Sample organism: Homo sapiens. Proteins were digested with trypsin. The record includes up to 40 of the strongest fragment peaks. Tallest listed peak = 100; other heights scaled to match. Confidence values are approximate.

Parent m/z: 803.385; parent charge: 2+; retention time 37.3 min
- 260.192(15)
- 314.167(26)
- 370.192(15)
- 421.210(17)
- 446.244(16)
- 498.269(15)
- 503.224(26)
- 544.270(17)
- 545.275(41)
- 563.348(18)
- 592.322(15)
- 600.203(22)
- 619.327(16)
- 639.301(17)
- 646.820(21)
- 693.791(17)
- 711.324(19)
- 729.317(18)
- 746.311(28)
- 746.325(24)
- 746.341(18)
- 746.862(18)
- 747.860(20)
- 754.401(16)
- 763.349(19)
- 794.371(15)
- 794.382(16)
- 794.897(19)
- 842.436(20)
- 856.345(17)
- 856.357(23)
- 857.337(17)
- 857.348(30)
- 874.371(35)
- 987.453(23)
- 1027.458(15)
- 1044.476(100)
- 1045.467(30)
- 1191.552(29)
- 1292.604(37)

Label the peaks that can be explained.
y2 260.192
y3 503.224
y5 746.311
y6 874.371
y7 987.453
y8 1044.476
y9 1191.552
y10 1292.604
y11 2+ 711.324
b3 314.167
y6-H2O 856.357
y6-NH3 857.348
y8-NH3 1027.458
b5-H2O 544.270
b8-H2O 842.436
precursor-H3PO4 2+ 754.401
precursor-H2O 2+ 794.382
internal ENY[+79.9663]I 600.203

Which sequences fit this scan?
IAETFGLQENY[+79.9663]IK
Match confidence: secure, 99%
Close rivals: none

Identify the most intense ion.
m/z 1044.476 is identified as y8, representing the last 8 residues (GLQENYIK), charge 1+.

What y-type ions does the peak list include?
y2, y3, y5, y6, y7, y8, y9, y10 and y11.

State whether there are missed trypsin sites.
Zero.